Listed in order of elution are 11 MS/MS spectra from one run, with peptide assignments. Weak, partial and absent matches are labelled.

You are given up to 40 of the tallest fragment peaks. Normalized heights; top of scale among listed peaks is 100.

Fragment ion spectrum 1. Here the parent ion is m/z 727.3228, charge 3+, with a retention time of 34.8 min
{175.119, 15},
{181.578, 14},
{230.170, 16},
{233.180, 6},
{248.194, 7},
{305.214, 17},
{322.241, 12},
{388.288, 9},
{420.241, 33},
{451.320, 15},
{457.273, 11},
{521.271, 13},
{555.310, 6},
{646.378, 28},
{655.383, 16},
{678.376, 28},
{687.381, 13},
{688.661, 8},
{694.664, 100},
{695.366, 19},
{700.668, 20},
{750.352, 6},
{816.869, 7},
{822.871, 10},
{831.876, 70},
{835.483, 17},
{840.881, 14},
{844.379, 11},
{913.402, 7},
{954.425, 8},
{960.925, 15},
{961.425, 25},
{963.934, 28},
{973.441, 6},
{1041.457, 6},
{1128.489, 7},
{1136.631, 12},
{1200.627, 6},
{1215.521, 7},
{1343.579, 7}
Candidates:
  [TMTpro]-DYRQSSGAS[Phospho]SSSFSSSR | leaning
Explained peaks: parent-H3PO4+++ (694.66), y16-H3PO4++ (831.88), b1 (420.24), cleaved tag (305.21), y1 (175.12), b6++ (521.27), y8 (844.38), b16-H3PO4++ (954.43), y12-H3PO4 (1128.49), y13-H3PO4 (1215.52), y14-H3PO4 (1343.58), y9-H3PO4 (913.40), y11-H3PO4 (1041.46), b12-H3PO4++ (750.35), a2 (555.31)

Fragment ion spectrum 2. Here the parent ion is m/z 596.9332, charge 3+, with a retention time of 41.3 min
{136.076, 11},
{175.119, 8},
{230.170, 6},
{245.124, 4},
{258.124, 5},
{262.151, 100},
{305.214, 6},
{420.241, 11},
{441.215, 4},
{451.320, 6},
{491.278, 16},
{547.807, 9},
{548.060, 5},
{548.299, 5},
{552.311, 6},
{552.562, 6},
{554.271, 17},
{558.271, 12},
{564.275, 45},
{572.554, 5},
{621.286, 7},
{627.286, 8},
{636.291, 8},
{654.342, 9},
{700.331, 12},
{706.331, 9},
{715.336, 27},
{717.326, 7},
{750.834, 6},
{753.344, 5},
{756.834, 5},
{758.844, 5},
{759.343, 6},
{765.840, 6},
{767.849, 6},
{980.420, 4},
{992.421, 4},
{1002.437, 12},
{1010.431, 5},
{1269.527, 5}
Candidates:
  [TMTpro]-DAYSS[Phospho]FGSRGDSR | tentative
  [TMTpro]-DAYS[Phospho]SFGSRGDSR | tentative
Positional isomers that this scan does not fully resolve.
Explained peaks (first sequence): y2 (262.15), parent-H3PO4+++ (564.28), b11-H3PO4++ (715.34), b2 (491.28), b1 (420.24), Imm-Y (136.08), b3 (654.34), y1 (175.12), y12-H3PO4++ (636.29), y7-NH3 (717.33), cleaved tag (305.21), y2-NH3 (245.12), y8++ (441.22)

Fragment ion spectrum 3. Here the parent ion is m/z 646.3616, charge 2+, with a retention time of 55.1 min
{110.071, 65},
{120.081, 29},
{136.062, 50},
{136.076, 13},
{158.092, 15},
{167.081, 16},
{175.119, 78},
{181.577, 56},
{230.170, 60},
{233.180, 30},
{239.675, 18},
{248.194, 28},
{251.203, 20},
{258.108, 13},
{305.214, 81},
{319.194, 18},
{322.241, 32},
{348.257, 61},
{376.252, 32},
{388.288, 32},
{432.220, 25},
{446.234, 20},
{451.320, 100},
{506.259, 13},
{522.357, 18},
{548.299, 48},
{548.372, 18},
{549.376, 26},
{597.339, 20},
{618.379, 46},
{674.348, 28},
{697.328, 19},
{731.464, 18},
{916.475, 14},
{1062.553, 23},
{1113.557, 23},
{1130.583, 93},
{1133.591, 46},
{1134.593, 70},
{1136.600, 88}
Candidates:
  [TMTpro]-ALELEQER | fairly confident
Explained peaks: cleaved tag (305.21), y1 (175.12), a1 (348.26), b3 (618.38), b1 (376.25), y5 (674.35), y3 (432.22), b4 (731.46), y1-NH3 (158.09), y7 (916.48)

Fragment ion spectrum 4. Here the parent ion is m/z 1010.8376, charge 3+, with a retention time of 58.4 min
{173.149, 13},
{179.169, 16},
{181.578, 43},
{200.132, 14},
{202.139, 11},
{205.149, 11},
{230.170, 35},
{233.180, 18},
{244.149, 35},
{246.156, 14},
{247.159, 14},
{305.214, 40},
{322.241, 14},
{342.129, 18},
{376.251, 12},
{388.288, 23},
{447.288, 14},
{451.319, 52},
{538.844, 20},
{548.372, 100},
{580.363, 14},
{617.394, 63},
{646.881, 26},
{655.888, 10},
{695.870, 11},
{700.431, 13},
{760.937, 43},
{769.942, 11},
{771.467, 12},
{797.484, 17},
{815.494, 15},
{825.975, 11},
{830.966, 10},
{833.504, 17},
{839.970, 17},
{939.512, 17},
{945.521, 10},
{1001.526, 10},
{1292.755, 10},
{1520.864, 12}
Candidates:
  [TMTpro]-RK[TMTpro]NS[Phospho]TDLDSAPEDPTS[Phospho]PK[TMTpro] | fairly confident
Explained peaks: y2 (548.37), y3-H3PO4 (617.39), y1 (451.32), b8-H3PO4++ (760.94), cleaved tag (305.21), b6-H3PO4++ (646.88), b4-H3PO4++ (538.84), internal PED (342.13), b10-H3PO4++ (839.97), y5-H3PO4 (815.49), b8-H3PO4 (1520.86), b6++ (695.87), b6-H3PO4 (1292.76)

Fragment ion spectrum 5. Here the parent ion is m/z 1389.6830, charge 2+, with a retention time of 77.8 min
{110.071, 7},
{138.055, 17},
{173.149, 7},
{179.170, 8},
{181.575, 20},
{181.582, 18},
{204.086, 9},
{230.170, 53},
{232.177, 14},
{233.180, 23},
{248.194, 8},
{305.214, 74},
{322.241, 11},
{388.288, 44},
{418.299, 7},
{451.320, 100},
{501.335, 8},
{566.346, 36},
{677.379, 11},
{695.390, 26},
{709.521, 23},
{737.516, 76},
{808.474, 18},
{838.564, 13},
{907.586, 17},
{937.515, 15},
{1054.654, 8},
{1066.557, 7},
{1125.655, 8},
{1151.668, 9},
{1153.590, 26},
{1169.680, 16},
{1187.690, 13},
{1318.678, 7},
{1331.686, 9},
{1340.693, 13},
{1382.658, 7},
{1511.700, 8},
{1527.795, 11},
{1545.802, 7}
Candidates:
  [TMTpro]-K[TMTpro]TS[Phospho]FDENDSEELEDK[TMTpro] | confident
Explained peaks: y1 (451.32), b1 (737.52), cleaved tag (305.21), y2 (566.35), y7 (1153.59), y3 (695.39), a1 (709.52), y4 (808.47), b3-H3PO4 (907.59), b5-H3PO4 (1169.68), y5 (937.52), b2 (838.56), parent-H3PO4++ (1340.69), b8-H3PO4 (1527.80), y3-H2O (677.38), b4-H3PO4 (1054.65), y10 (1511.70), y6 (1066.56), y9 (1382.66)

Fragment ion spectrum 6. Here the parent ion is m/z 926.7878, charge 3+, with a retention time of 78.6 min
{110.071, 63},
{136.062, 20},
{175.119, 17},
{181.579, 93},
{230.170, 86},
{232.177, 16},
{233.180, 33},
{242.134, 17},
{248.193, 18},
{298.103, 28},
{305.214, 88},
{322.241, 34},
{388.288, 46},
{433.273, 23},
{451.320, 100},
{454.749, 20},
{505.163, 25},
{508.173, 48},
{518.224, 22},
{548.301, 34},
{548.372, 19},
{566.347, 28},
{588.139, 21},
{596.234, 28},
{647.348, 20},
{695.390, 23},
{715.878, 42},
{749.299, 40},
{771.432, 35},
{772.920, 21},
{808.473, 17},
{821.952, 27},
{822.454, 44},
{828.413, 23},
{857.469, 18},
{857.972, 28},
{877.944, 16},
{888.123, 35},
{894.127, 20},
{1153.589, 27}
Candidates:
  [TMTpro]-K[TMTpro]TS[Phospho]FDENDSEELEDK[TMTpro] | leaning
  [TMTpro]-K[TMTpro]T[Phospho]SFDENDSEELEDK[TMTpro] | doubtful
Positional isomers that this scan does not fully resolve.
Explained peaks (first sequence): y1 (451.32), cleaved tag (305.21), y2 (566.35), y7 (1153.59), y3 (695.39), parent-H3PO4+++ (894.13), y4 (808.47)

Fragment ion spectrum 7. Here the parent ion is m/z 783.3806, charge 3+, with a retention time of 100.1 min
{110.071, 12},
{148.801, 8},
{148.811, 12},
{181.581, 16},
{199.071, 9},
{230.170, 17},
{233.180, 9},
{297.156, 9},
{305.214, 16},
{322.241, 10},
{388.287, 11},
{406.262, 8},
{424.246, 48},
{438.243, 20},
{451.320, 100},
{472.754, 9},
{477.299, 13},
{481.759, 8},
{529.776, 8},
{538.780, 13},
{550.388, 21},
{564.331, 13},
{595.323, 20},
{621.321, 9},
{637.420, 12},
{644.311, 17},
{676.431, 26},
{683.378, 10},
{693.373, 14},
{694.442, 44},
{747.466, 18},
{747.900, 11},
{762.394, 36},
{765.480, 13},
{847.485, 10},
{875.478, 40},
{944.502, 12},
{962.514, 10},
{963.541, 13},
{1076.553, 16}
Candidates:
  [TMTpro]-TASES[Phospho]ISNLS[Phospho]EAGSVK[TMTpro] | confident
Explained peaks: y1 (451.32), y4 (694.44), b6-H3PO4 (875.48), b5-H3PO4 (762.39), y4-H2O (676.43), y2 (550.39), y5-H2O (747.47), cleaved tag (305.21), b8-H3PO4 (1076.55), b4 (693.37), b2 (477.30), y7-H3PO4 (963.54), b3 (564.33), y5 (765.48), y3 (637.42), b7-H3PO4 (962.51), b1 (406.26)

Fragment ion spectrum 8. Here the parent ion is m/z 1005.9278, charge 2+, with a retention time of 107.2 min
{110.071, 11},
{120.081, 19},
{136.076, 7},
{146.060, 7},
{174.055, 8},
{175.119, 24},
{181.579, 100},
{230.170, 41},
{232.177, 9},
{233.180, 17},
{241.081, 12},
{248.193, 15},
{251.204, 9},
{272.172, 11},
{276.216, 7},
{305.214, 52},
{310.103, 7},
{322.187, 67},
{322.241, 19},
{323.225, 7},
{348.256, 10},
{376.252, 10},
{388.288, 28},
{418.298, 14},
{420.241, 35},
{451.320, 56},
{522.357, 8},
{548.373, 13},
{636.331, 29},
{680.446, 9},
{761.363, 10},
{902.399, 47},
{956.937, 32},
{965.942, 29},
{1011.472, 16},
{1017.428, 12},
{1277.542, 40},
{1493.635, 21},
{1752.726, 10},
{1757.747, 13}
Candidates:
  [TMTpro]-DFS[Phospho]PYDYSQSDFR | fairly confident
Explained peaks: y2 (322.19), cleaved tag (305.21), y7 (902.40), y10 (1277.54), b1 (420.24), parent-H3PO4++ (956.94), b3-H3PO4 (636.33), y1 (175.12), y12-H3PO4 (1493.64), Imm-F (120.08), b6-H3PO4 (1011.47), y8 (1017.43), Imm-Y (136.08)

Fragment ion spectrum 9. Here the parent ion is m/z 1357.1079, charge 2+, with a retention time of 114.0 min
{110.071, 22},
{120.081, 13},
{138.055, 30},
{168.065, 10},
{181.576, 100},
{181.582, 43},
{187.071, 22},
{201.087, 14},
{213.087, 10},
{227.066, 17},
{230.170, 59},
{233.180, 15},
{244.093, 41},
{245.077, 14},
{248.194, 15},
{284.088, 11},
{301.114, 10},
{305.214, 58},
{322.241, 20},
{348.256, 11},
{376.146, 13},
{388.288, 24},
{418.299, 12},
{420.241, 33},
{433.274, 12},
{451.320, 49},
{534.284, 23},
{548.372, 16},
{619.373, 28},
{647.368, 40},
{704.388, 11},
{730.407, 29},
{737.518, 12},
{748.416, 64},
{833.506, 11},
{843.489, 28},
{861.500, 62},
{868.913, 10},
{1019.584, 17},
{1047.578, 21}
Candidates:
  [TMTpro]-DNLTLWTSDTQGDEAEAGEGGEN | fairly confident
Explained peaks: b4 (748.42), b5 (861.50), cleaved tag (305.21), y2-H2O (244.09), b3 (647.37), b1 (420.24), b4-H2O (730.41), b5-H2O (843.49), a3 (619.37), b2 (534.28), b6 (1047.58), a6 (1019.58), y2-NH3 (245.08), y4 (376.15), a5 (833.51), y3-H2O (301.11)

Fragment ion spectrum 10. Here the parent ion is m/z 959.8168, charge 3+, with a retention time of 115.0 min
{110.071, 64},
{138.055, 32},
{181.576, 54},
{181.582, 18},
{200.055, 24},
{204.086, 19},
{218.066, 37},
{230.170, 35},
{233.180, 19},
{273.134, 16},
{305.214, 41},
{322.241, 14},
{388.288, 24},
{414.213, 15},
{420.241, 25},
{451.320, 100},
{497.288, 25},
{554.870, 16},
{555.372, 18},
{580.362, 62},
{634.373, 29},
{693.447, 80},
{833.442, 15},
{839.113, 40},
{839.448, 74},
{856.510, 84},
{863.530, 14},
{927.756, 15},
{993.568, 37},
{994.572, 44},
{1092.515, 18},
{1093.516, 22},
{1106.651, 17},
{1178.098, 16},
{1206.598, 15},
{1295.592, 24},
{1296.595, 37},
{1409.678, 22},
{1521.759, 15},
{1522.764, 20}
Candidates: no reliable match

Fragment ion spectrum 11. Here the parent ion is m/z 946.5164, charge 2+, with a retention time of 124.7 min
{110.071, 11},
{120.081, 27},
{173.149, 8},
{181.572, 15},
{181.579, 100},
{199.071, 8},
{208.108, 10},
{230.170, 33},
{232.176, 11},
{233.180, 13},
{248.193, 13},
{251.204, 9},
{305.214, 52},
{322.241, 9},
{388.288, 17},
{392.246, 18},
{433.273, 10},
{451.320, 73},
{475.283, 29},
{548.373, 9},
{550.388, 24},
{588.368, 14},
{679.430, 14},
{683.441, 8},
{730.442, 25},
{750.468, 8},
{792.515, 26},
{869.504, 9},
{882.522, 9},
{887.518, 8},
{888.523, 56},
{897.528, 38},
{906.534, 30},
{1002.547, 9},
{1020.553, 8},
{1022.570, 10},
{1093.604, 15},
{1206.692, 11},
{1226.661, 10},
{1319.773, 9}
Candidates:
  [TMTpro]-ST[Phospho]LLADDLEVK[TMTpro] | fairly confident
Explained peaks: y1 (451.32), cleaved tag (305.21), parent-H3PO4++ (897.53), b2-H3PO4 (475.28), y4 (792.52), y2 (550.39), b1 (392.25), y7 (1093.60), y3 (679.43), b3-H3PO4 (588.37), y8 (1206.69), y6 (1022.57), y9 (1319.77), b7-H3PO4 (1002.55), b6-H3PO4 (887.52)

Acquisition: The sample originates from Mus musculus. The study asks how the Parkinson's disease-linked LRRK2 G2019S variant, and a kinase-dead D1994A mutant, change LRRK2 substrate phosphorylation in mouse bone marrow-derived macrophages after lysosomal damage. Wild-type and mutant macrophages, untreated or treated with LLOMe, were compared by TMTpro 16-plex proteomics and phosphoproteomics with four replicates per condition. The sample: material: bone marrow-derived macrophages. Cleaved with trypsin. Instrument used: Orbitrap Eclipse. Fragmentation used: HCD.